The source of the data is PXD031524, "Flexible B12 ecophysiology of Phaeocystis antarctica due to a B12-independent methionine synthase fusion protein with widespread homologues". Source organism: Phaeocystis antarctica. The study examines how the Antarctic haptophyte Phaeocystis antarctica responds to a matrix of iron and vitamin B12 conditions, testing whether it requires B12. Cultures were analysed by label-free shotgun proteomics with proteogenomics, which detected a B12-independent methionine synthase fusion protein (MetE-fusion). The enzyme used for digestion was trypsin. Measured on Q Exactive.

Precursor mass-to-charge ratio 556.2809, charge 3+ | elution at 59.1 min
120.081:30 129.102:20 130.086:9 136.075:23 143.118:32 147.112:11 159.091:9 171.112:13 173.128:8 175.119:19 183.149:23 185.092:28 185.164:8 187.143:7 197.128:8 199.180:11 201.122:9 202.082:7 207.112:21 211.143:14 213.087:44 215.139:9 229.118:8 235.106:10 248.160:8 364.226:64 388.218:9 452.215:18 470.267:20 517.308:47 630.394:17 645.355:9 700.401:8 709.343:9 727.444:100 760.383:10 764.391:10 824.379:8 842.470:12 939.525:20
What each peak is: 129.102 y_1-18 | 130.086 y_1-17 | 147.112 y_1 | 202.082 b_2 | 248.160 y_2 | 388.218 y_4-64 | 452.215 y_4 | 645.355 y_7-64 | 760.383 y_8-64 | 824.379 y_8
Likeliest peptide: SNNSLTIIDSGIGM[+15.9949]TK
Assignment confidence: 90%
Theoretical neutral mass: 1665.8244 Da
Precursor error: -2.1 ppm
Explained intensity: 15%
Bonds covered: 5 of 15
Observed mass: 1665.821 Da
Order not fixed by the main ion series: S1-N2, N3-I8, D9-I12, G13-M14
Likely also present: AVPDPLGVVSR (2+), giving 171.112 b_2 | 175.119 y_1 | 517.308 y_5 | 630.394 y_6 | 727.444 y_7 | 842.470 y_8 | 939.525 y_9